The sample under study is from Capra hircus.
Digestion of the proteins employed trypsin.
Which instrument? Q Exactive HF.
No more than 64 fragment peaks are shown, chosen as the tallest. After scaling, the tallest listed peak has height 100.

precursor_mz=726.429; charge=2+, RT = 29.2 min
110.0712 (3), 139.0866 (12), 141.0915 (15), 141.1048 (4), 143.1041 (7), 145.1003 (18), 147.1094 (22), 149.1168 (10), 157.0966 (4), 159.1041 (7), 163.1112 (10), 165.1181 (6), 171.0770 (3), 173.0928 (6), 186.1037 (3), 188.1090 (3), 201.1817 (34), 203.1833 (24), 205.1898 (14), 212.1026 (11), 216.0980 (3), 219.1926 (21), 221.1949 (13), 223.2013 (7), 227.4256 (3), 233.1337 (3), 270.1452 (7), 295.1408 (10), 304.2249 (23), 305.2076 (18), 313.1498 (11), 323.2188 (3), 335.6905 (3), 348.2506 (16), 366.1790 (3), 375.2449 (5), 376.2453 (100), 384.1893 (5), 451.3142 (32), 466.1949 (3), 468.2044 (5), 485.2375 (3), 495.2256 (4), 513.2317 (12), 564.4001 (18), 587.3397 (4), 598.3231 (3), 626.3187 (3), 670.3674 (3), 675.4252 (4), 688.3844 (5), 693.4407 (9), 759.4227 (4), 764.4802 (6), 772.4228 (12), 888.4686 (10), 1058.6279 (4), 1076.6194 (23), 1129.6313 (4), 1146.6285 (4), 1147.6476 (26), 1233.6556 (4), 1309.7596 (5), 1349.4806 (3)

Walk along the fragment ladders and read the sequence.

A neutral mass of 1450.843 Da follows from the precursor at m/z 726.429 with charge 2+.

With water plus a proton (19.018) as the starting point, the y ladder from the C-terminus reads:
y1 451.3142: +432.2964 = K(+304.21)
y2 564.4001: +113.0859 = L/I
y3 693.4407: +129.0406 = E
y4 764.4802: +71.0395 = A
y? 1076.6194: +312.1392 = a gap that this step does not resolve
How far from the last y ion to MH+? 375.23 = A with the terminal +304.21

b series, N-terminal end first, starting from the mass of a proton (1.007):
b1 376.2453: +375.2380 = A with the terminal +304.21
b3 587.3397: +211.0944 = a gap that fits N + P (order open)
b4 688.3844: +101.0447 = T
b5 759.4227: +71.0383 = A
b6 888.4686: +129.0459 = E
Step from the final b ion to the whole peptide (MH+ - H2O): 545.37 = a gap that fits K(+304.21) + L/I (order open)

These steps get as far as (+304.21)-A[211.0944]TAELK(+304.21), leaving the gaps open. I and L are not distinguished.

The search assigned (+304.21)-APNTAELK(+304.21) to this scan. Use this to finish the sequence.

The gap of 211.0944 is PN, calculated 211.096.
Total: 1450.861 Da calculated, 1450.843 Da from the precursor.

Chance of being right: 90%
Peak identities: intact tag = 305.2076, int PNT = 313.1498, a1 = 348.2506, b1 = 376.2453, y1 = 451.3142, y2 = 564.4001, b3 = 587.3397, b4-18 = 670.3674, y3-18 = 675.4252, b4 = 688.3844, y3 = 693.4407, b5 = 759.4227, y4 = 764.4802, b6 = 888.4686, y7 = 1076.6194